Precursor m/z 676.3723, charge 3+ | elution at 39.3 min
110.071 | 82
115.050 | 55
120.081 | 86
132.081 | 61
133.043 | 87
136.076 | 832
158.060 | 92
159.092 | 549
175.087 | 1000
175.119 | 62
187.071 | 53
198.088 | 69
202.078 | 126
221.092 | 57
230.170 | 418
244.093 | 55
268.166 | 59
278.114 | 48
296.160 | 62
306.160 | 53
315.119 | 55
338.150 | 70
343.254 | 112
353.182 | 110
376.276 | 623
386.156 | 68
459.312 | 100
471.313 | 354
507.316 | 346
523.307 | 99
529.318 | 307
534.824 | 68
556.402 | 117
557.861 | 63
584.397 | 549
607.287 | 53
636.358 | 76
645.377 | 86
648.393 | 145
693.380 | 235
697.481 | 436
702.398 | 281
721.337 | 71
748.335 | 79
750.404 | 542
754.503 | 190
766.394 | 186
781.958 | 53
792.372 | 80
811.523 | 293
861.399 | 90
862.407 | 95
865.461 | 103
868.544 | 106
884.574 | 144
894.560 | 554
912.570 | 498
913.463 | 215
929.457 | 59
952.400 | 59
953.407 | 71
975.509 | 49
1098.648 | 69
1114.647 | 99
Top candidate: (+229.16)-LQIIGGTW(+15.99)YGGEMK(+229.16) (99%)
Monoisotopic mass: 2026.0963 Da | Intensity explained: 62%
Peak annotations: 115.050 -> GG internal | 136.076 -> immonium Y | 159.092 -> immonium W | 187.071 -> GE internal | 221.092 -> YG internal | 230.170 -> whole tag | 244.093 -> GGE internal | 278.114 -> YGG internal | 343.254 -> b1 | 376.276 -> y1 | 471.313 -> b2 | 507.316 -> y2 | 556.402 -> a3 | 584.397 -> b3 | 636.358 -> y3 | 693.380 -> y4 | 697.481 -> b4 | 750.404 -> y5 | 754.503 -> b5 | 811.523 -> b6 | 884.574 -> a7 | 894.560 -> b7-H2O | 912.570 -> b7 | 913.463 -> y6 | 1114.647 -> b8

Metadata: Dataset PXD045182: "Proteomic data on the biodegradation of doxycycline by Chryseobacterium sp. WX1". The sample comes from Chryseobacterium sp. P567. The peptides result from digestion with trypsin. Instrument: Orbitrap Exploris 480 (fragmentation by HCD).